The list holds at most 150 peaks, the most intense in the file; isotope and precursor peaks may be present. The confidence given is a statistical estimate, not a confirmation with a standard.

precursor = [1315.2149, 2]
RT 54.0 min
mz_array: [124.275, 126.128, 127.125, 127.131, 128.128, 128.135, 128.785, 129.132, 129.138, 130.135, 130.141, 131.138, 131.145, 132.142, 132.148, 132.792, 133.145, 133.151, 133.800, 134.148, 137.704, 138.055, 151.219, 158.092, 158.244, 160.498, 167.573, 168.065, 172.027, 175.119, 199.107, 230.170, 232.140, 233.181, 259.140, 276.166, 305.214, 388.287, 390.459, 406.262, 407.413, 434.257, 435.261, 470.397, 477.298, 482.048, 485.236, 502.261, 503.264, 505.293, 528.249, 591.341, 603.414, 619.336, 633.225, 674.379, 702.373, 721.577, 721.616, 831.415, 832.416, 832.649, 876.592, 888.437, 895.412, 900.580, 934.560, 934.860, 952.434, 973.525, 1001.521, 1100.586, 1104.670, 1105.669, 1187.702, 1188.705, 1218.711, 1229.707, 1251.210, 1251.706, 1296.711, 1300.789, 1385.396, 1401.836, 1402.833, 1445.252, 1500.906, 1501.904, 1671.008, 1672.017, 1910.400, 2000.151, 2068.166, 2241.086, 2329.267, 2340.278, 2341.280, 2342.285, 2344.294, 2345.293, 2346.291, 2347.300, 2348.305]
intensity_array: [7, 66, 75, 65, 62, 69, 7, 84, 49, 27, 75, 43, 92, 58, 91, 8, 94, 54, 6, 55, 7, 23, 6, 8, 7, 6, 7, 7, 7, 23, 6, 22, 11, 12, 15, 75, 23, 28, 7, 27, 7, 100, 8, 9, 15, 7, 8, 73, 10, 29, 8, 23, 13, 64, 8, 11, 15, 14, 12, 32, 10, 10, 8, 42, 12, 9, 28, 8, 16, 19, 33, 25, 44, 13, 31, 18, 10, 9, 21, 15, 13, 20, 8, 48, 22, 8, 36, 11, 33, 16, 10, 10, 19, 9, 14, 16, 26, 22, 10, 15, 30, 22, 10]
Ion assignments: {"175.12": "y1 +R", "276.17": "y2 +T", "502.26": "y4 +PE", "934.56": "y5 +K(tmtpro)", "1104.67": "y7 +GL", "434.26": "b1 +(tmtpro)-E", "505.29": "b2 +A", "619.34": "b3 +N", "895.41": "b5 +M(ox)E", "952.43": "b6 +G", "158.09": "y1-NH3", "259.14": "y2-NH3", "485.24": "y4-NH3", "1187.70": "y8-CH4SO", "1300.79": "y9-CH4SO", "674.38": "y9-NH3^2", "1401.84": "y10-CH4SO", "1500.91": "y11-CH4SO", "1671.01": "y13-CH4SO", "702.37": "b4-CH4SO", "831.42": "b5-CH4SO", "888.44": "b6-CH4SO", "1001.52": "b7-CH4SO", "1100.59": "b8-CH4SO", "406.26": "a1", "477.30": "a2", "591.34": "a3", "603.41": "int(GLK(tmtpro))", "305.21": "tag ion", "126.13": "tag reporter", "127.13": "tag reporter", "127.13": "tag reporter", "128.13": "tag reporter", "128.14": "tag reporter", "129.13": "tag reporter", "129.14": "tag reporter", "130.14": "tag reporter", "130.14": "tag reporter", "131.14": "tag reporter", "131.15": "tag reporter", "132.14": "tag reporter", "132.15": "tag reporter", "133.15": "tag reporter", "133.15": "tag reporter", "134.15": "tag reporter", "435.26": "b1 isotope", "503.26": "y4 isotope", "832.42": "b5-CH4SO isotope", "1105.67": "y7 isotope", "1188.71": "y8-CH4SO isotope", "1402.83": "y10-CH4SO isotope", "1501.90": "y11-CH4SO isotope", "1672.02": "y13-CH4SO isotope"}
Candidate: (tmtpro)-EANM(ox)EGIVTIM(ox)GLK(tmtpro)PETR, high
Elemental formula: C100[13C]14H195N25[15N]4O36S2
Theoretical neutral mass: 2628.4112 Da
Cleavages seen: 10 of 17
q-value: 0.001
Protein: Neural cell adhesion molecule 1 (Ncam1, P13596)
Location: 565-582

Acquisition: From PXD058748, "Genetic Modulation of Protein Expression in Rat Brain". In terms of species, the sample is from Rattus norvegicus. Conditions of this sample: material: whole brain. The digesting enzyme was trypsin. The mass spectrometer used was Orbitrap Fusion, with HCD as the fragmentation method.